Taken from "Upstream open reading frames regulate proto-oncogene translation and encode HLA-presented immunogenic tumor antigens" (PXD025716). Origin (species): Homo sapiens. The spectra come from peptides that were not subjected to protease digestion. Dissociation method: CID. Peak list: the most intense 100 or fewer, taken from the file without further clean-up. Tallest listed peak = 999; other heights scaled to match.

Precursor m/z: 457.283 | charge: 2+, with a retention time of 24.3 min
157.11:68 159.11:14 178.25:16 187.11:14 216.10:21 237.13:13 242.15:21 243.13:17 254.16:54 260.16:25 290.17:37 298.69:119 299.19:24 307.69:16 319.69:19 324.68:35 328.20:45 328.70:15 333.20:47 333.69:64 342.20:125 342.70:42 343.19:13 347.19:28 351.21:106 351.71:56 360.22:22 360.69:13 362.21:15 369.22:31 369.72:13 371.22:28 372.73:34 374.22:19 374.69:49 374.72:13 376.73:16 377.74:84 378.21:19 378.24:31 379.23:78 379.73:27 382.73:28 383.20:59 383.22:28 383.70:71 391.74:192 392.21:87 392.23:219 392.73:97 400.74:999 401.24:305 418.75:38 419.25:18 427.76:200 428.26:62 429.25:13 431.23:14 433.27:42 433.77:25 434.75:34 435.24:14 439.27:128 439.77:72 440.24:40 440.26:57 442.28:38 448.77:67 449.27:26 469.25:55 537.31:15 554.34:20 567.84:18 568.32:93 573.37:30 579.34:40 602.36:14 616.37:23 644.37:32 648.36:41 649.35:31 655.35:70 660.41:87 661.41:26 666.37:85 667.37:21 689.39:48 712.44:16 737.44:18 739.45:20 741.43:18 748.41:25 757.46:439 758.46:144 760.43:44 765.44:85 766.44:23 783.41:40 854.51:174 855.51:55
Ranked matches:
  RPSVRSVL (confidence 99%)
Theoretical neutral mass: 912.5505 Da
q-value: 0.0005
Peak labels:
- 757.46: y7
- 391.74: b7^2
- 758.46: y7+i
- 342.20: b6^2
- 298.69: b5^2
- 660.41: y6
- 765.44: b7-NH3
- 666.37: b6-NH3
- 379.23: y7^2
- 448.77: precursor-NH3^2
- 333.69: b6-NH3^2
- 440.26: b4
- 254.16: b2
- 333.20: b6-H2O^2
- 579.34: b5-NH3
- 442.28: int. VRSV
- 290.17: b5-NH3^2
- 573.37: y5
- 382.73: b7-H2O^2
- 383.22: b7-NH3^2
- 379.73: y7^2+i
- 449.27: precursor-NH3^2+i
- 661.41: y6+i
- 299.19: b5^2+i
- 766.44: b7-NH3+i
- 667.37: b6-NH3+i
- 739.45: y7-H2O
- 237.13: b2-NH3